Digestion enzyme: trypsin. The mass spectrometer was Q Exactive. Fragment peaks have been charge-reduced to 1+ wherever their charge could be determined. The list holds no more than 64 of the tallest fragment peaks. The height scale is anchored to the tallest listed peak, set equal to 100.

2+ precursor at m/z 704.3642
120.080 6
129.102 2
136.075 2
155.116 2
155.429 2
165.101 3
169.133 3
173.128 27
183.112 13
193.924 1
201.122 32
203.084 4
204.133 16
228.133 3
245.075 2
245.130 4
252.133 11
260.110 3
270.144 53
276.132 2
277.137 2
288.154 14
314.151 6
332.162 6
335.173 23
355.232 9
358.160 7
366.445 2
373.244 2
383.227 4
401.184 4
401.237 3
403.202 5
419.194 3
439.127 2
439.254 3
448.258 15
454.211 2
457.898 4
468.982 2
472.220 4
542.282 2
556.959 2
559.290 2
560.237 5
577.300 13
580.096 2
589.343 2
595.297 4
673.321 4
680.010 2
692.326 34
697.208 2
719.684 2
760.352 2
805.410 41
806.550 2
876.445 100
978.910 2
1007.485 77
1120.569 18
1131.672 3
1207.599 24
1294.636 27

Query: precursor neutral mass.
From (m/z − 1.00728) × 2 we get 1406.714 Da.

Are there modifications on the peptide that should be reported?
No.

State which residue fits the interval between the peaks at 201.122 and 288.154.
The residue mass of serine (S) is 87.032, which matches the gap of 87.032.

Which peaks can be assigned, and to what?
y8 = 876.445 | y9 = 1007.485 | b3-H2O = 270.144 | y7 = 805.410 | y6 = 692.326 | b2 = 201.122 | y12 = 1294.636 | a2 = 173.128 | y11 = 1207.599 | y3 = 335.173 | y10 = 1120.569 | y2 = 204.133 | y4 = 448.258 | b3 = 288.154 | b2-H2O = 183.112 | y5 = 577.300 | int IDE = 358.160 | int SLM-H2O = 314.151 | int SLM = 332.162 | int SLMA = 403.202 | int MA = 203.084 | int LM = 245.130 | b4-H2O = 383.227 | y11-H2O++ = 595.297 | int SSLM = 419.194 | b4 = 401.237 | int DE = 245.075 | a4 = 373.244 | y5-H2O = 559.290 | y1-H2O = 129.102

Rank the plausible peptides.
{"ISSLMAIDELMGK": 0.99}

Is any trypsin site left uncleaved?
It has none.

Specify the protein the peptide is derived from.
Protein PLASTID MOVEMENT IMPAIRED 1 (PMI1, Q9C8E6), residues 590 to 602; it is shared, with other genes numbering 2.

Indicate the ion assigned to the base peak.
It is y8 at m/z 876.445: the last 8 residues (AIDELMGK), charge 1+.